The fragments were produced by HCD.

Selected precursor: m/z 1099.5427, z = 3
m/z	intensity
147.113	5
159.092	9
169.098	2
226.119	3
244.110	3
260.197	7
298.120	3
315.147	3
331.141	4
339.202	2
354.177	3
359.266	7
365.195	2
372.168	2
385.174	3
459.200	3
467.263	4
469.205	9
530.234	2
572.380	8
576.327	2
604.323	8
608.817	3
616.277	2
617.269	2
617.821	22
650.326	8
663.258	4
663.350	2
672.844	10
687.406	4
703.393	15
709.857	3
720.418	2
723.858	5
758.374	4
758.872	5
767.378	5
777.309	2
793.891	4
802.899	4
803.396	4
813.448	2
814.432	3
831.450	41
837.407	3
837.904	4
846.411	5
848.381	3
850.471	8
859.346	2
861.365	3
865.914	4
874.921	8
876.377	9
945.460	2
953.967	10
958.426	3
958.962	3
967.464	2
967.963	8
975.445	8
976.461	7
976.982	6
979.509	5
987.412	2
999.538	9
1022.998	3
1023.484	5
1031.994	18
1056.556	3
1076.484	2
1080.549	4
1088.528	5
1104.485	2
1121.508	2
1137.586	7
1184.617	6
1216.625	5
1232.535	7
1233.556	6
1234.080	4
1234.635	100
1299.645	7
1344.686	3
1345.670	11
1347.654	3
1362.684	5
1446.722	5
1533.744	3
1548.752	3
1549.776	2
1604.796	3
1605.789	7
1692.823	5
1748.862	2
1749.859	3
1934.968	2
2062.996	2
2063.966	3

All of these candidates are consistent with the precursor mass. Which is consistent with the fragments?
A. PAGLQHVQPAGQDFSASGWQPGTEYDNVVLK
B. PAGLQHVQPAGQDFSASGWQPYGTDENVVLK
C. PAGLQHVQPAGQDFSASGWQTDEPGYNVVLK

(A)

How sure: 99%
Assignments: 1234.635 y11; 831.450 b8; 617.821 y11(2+); 1031.994 b20(2+); 703.393 b7; 1345.670 y12-NH3; 672.844 y12-H2O(2+); 159.092 immonium W; 469.205 int PAGQD; 999.538 b10; 850.471 y7; 874.921 b18(2+); 650.326 b13(2+); 967.963 b19(2+); 604.323 b6; 572.380 y5; 1605.789 y14; 260.197 y2; 1137.586 y10; 359.266 y3; 1299.645 b13; 1184.617 b12; 979.509 y8; 1362.684 y12; 758.872 b15-NH3(2+); 1216.625 y11-H2O; 846.411 b17(2+); 1692.823 y15; 1446.722 b14; 1023.484 b20-NH3(2+); 147.113 y1; 723.858 b14(2+); 767.378 b15(2+); 793.891 b16-H2O(2+); 758.374 b15-H2O(2+); 803.396 y14(2+); 467.263 b5; 687.406 y6; 865.914 b18-H2O(2+); 1080.549 y9; 331.141 int SGW; 802.899 b16(2+); 837.904 b17-NH3(2+); 315.147 int WQ; 354.177 int QPAG; 608.817 y11-H2O(2+); 385.174 int PGTE; 1056.556 b11; 459.200 int SGWQ; 226.119 b3; 1604.796 b16; 1022.998 b20-H2O(2+); 244.110 int GW; 958.962 b19-H2O(2+); 1533.744 b15; 1344.686 y12-H2O; 837.407 b17-H2O(2+); 2062.996 b20; 616.277 int PAGQDF; 169.098 b2; 365.195 int QHV; 372.168 int GWQ; 339.202 b4; 576.327 a6